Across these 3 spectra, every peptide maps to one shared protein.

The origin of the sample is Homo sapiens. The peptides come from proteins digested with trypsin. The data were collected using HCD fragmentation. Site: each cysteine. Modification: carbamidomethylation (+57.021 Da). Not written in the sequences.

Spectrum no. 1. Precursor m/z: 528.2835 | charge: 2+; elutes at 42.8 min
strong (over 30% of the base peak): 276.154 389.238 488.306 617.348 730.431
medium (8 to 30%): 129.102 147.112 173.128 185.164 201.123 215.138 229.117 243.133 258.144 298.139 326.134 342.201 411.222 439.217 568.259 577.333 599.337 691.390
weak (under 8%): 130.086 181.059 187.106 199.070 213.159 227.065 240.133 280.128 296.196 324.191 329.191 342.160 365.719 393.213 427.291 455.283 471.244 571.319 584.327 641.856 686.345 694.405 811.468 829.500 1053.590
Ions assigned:
129.102 y1-H2O
130.086 y1-NH3
147.112 y1
185.164 internal-VI-CO
199.070 a2
201.123 internal-EV-CO
213.159 internal-VI
215.138 internal-IE-CO
227.065 b2
229.117 internal-EV
243.133 internal-IE
258.144 y2-H2O
276.154 y2
298.139 a3
324.191 internal-VIE-H2O
326.134 b3
342.201 internal-VIE
365.719 y6^2
389.238 y3
411.222 a4
439.217 b4
455.283 internal-IEVI
471.244 internal-EVIE
488.306 y4
568.259 b5
599.337 y5-H2O
617.348 y5
730.431 y6
829.500 y7
ID: (pyro)-QDVIEVIEK (99%)

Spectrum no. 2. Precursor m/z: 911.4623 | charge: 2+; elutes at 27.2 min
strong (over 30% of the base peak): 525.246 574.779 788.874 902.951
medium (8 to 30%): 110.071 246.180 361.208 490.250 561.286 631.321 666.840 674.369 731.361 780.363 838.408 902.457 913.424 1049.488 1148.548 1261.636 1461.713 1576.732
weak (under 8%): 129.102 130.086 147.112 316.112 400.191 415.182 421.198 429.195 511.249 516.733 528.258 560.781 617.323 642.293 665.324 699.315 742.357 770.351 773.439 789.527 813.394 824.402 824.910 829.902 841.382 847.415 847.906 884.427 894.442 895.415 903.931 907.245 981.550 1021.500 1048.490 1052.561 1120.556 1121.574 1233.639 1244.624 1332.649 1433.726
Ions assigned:
110.071 immonium H
129.102 y1-H2O
130.086 y1-NH3
147.112 y1
246.180 y2
316.112 internal-AED
361.208 y3
400.191 b3
415.182 internal-AEDV
421.198 b8^2
429.195 internal-IAED
490.250 y4
516.733 b10-NH3^2
525.246 b10^2
561.286 y5
574.779 b11^2
631.321 b12^2
642.293 b5
666.840 b13^2
674.369 y6
699.315 b6
731.361 b14^2
742.357 a7
770.351 b7
773.439 y7
780.363 b15-NH3^2
788.874 b15^2
813.394 a8
824.402 y16-H2O^2
824.910 y16-H2O^2 M+1
829.902 b16-NH3^2
838.408 b16^2
841.382 b8
902.457 precursor-H2O^2
902.951 precursor-NH3^2
1049.488 b10
1052.561 y10
1120.556 a11
1148.548 b11
1233.639 a12
1261.636 b12
1433.726 a14
1461.713 b14
1576.732 b15
ID: RNEQNGAAAHVIAEDVK (99%)

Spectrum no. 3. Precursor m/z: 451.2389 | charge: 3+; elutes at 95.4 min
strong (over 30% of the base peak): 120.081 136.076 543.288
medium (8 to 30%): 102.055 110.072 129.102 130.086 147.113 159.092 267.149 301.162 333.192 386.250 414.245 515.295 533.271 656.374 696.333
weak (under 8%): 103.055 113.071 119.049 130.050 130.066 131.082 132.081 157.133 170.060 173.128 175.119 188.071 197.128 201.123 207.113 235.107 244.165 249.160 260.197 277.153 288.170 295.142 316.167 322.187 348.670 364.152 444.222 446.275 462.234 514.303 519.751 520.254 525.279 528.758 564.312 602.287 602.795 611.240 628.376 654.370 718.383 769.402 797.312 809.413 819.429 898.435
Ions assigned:
102.055 immonium E
129.102 y1-H2O
130.086 y1-NH3
136.076 immonium Y
147.113 y1
159.092 immonium W
207.113 internal-YA-CO
235.107 internal-YA
249.160 internal-LY-CO
277.153 internal-LY
301.162 b3
316.167 y2-NH3
333.192 y2
348.670 y5^2
364.152 internal-YAE
386.250 a4
414.245 b4
444.222 y3-H2O
462.234 y3
515.295 a5
525.279 b5-H2O
533.271 y4
543.288 b5
628.376 a6
656.374 b6
696.333 y5
809.413 y6
819.429 b7
ID: RSGLELYAEWK (99%)

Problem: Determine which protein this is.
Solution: DNA-directed RNA polymerase II subunit RPB1 (POLR2A, P24928).